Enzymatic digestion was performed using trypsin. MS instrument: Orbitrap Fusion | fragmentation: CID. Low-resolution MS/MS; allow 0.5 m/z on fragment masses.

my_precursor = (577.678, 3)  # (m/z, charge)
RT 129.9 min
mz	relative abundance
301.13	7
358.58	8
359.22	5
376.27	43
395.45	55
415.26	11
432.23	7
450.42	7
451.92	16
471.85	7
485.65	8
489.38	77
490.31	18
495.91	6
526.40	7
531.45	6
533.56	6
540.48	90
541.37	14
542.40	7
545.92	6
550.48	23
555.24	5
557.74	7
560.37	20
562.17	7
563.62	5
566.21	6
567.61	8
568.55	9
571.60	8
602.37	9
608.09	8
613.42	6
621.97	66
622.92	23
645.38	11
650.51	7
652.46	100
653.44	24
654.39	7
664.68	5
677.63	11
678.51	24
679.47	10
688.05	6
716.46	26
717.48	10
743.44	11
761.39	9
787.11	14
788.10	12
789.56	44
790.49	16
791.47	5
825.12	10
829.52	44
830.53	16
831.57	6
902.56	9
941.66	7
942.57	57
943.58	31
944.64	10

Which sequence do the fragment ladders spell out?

The 3+ precursor ion, m/z 577.678, has neutral mass 1730.012 Da.

Reading from the C-terminal end, the y series starts at water plus a proton (19.018):
y1 376.27: +357.25 = K(+229.16)
y2 489.38: +113.11 = L/I
y3 652.46: +163.08 = Y
y4 789.56: +137.10 = H
y5 902.56: +113.00 = L/I
End of the y ladder to MH+: 828.46 = a gap, left open

From a start of one proton (1.007), the b ions read from the N-terminal end:
b2 432.23: +431.22 = a gap (could be A + M, or D + S, or T + T, after taking off the terminal +229.16, in either order)
b4 645.38: +213.15 = a gap (could be G + R, or N + V, in either order)
b5 716.46: +71.08 = A
b6 829.52: +113.06 = L/I
b7 942.57: +113.05 = L/I

From these steps alone: [431.22 Da][213.15 Da]ALLHYLK[+229.1629]. Any L could be I.

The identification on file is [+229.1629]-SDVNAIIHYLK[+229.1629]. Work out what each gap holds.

[+229.1629]-SD accounts for the 431.22 gap (calc. 431.222).
VN accounts for the 213.15 gap (calc. 213.111).
Its calculated mass is 1730.013 Da, and the precursor gives 1730.012.

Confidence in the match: firm, 99%
Peaks accounted for:
  652.46 y3
  540.48 b8 2+
  489.38 y2
  621.97 b9 2+
  942.57 b7
  395.45 y4 2+
  829.52 b6
  789.56 y4
  376.27 y1
  943.58 b7 M+1
  716.46 b5
  678.51 b10 2+
  653.44 y3 M+1
  490.31 y2 M+1
  830.53 b6 M+1
  790.49 y4 M+1
  451.92 y5 2+
  645.38 b4
  717.48 b5 M+1
  902.56 y5
  432.23 b2
  471.85 b7 2+
  650.51 y9 2+